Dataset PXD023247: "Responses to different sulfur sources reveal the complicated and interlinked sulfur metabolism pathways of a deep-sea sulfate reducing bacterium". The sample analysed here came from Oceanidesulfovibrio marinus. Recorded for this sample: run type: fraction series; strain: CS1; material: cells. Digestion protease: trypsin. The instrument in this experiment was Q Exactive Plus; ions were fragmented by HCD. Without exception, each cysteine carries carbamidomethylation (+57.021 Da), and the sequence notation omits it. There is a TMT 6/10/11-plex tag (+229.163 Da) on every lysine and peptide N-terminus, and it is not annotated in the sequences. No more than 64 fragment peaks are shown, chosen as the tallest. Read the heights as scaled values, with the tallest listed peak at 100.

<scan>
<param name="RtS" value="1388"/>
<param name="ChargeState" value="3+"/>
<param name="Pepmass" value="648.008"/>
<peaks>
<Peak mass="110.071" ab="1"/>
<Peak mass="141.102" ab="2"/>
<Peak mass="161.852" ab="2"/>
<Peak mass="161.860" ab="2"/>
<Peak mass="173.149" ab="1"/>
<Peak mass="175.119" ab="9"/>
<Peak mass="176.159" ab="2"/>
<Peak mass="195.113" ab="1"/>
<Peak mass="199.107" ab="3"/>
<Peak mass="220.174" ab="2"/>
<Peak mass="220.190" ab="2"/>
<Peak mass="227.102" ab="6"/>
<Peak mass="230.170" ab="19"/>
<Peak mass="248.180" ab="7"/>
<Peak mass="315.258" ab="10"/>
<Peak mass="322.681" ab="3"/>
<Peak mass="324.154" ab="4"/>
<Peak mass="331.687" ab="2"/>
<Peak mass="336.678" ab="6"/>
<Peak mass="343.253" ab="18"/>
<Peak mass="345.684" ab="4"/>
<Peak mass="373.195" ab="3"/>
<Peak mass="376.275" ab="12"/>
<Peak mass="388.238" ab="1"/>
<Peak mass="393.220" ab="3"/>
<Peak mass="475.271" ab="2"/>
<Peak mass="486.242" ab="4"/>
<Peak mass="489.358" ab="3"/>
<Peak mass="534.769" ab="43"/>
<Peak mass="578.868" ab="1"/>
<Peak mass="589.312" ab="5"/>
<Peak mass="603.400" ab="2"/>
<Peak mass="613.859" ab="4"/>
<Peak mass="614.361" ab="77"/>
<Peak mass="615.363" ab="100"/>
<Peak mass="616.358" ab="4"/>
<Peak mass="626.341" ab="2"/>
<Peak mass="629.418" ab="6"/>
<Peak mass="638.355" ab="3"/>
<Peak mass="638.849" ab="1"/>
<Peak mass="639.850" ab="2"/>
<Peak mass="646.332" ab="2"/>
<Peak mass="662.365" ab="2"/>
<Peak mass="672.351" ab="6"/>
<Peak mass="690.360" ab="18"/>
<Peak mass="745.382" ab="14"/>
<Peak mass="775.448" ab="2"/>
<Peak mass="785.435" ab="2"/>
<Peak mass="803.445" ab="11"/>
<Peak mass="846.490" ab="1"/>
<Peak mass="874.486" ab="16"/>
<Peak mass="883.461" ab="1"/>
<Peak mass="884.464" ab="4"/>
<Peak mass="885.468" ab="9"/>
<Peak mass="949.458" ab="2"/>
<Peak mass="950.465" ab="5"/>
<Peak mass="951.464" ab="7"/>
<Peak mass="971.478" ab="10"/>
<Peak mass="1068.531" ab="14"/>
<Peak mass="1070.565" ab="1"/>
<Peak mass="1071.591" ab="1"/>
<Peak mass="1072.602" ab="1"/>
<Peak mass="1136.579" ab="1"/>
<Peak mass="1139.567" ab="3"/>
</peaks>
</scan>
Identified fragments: 175.119: y1 +R; 745.382: y7; 373.195: y7²⁺; 971.478: y9 +PE; 486.242: y9²⁺; 1068.531: y10 +P; 534.769: y10²⁺; 1139.567: y11 +A; 388.238: b2 +SA; 475.271: b3 +S; 589.312: b4 +N; 690.360: b5 +T; 803.445: b6 +L; 874.486: b7 +A; 672.351: b5-H2O; 785.435: b6-H2O; 662.365: a5; 775.448: a6; 846.490: a7; 324.154: int. PPE; 230.170: intact tag
Best match: SASNTLAPPEPTTAAER (prob. 99%)
PTMs: only the fixed ones
Backbone bonds with an ion: 9 of 16
Residues whose order the peaks leave open: S1-A2, P9-E10, P11-E16